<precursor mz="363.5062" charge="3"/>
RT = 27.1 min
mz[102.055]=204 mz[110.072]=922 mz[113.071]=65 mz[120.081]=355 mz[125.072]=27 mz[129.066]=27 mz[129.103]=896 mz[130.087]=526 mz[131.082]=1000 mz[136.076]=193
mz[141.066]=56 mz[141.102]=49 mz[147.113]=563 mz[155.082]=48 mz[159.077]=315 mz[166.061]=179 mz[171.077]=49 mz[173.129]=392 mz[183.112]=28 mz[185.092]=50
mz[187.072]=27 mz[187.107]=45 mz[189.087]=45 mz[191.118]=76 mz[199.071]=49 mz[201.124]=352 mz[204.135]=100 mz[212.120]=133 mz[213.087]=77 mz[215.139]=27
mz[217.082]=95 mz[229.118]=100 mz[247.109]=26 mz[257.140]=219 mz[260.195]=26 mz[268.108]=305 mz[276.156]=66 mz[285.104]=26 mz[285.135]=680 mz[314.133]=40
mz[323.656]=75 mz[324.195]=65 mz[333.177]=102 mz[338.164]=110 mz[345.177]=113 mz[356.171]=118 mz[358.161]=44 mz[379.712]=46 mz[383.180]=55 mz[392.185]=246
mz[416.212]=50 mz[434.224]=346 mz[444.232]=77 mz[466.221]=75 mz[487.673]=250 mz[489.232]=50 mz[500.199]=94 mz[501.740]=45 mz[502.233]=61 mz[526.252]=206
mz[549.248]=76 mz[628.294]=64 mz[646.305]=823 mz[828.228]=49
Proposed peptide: SAFHPDTGEK
Est. probability: 99%
Modified residues: none | Formula: C47H69N13O17 | Calculated monoisotopic mass: 1087.4934 Da | Backbone bonds with an ion: 8 of 9 | Neutral mass: 1087.497 Da | Order taken from the database: S1-A2
Labelled peaks:
102.055	imm. E
110.072	imm. H
120.081	imm. F
129.103	y1-H2O
130.087	y1-NH3
131.082	a2
141.066	b2-H2O
147.113	y1
159.077	b2
185.092	int PD-CO
187.072	int GE
189.087	int DT-CO
199.071	int DT-H2O
213.087	int PD
217.082	int DT
257.140	int FH-CO
276.156	y2
285.135	int FH
314.133	int PDT
323.656	y6²⁺
333.177	y3
356.171	int AFH
383.180	y7-H2O²⁺
392.185	y7²⁺
416.212	y4-H2O
434.224	y4
500.199	int PDTGE
549.248	y5
628.294	y6-H2O
646.305	y6

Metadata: Species sampled: Homo sapiens. The experiment used HCD for fragmentation.